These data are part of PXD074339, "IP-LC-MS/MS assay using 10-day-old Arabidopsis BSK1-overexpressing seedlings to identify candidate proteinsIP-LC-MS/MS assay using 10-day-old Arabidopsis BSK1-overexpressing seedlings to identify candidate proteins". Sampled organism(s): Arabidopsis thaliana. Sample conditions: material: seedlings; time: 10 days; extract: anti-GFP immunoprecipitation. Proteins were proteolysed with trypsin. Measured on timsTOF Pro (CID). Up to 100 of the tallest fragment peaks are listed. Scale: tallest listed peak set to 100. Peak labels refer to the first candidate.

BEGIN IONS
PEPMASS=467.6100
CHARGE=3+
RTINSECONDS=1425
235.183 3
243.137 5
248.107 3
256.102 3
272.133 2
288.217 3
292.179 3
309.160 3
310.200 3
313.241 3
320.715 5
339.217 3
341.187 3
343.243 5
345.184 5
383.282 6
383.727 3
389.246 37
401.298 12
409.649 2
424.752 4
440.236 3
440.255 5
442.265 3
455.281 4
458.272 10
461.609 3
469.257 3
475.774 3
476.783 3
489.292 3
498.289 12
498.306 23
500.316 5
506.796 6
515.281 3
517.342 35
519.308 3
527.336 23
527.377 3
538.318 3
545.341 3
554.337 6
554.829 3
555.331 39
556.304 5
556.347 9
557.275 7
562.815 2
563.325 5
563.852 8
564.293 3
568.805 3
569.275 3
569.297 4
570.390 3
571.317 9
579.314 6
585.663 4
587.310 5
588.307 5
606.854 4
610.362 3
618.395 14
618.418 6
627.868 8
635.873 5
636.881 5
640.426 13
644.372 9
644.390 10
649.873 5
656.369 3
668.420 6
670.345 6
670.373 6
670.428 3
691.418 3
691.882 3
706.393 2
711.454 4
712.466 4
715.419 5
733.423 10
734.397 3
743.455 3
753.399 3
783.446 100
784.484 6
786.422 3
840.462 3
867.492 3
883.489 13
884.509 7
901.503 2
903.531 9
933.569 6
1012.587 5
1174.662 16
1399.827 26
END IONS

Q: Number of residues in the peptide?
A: 12 residues.

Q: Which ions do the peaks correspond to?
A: 243.137 [internal-IE]; 345.184 [internal-DTK]; 383.282 [b3]; 389.246 [y3]; 461.609 [precursor-H2O(3+)]; 498.289 [b9-NH3(2+)]; 498.306 [b4]; 500.316 [y4-NH3]; 506.796 [b9(2+)]; 517.342 [y4]; 527.336 [a5]; 554.337 [b10-H2O(2+)]; 554.829 [b10-NH3(2+)]; 555.331 [b5]; 579.314 [y10-NH3(2+)]; 618.395 [y5]; 627.868 [b11(2+)]; 635.873 [y11-NH3(2+)]; 640.426 [a6]; 644.372 [y11(2+)]; 668.420 [b6]; 715.419 [y6-H2O]; 733.423 [y6]; 783.446 [b7]; 884.509 [b8]; 903.531 [y8]; 1012.587 [b9]; 1174.662 [y10]

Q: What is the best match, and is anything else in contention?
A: {"LIRN[Deamidated]GLDTKIEK": 0.99}

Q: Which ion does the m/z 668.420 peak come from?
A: m/z 668.420 represents b6, namely the first 6 residues (LIRNGL), charge 1+.

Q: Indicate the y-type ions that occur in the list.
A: y3, y4, y5, y6, y8, y10 and y11.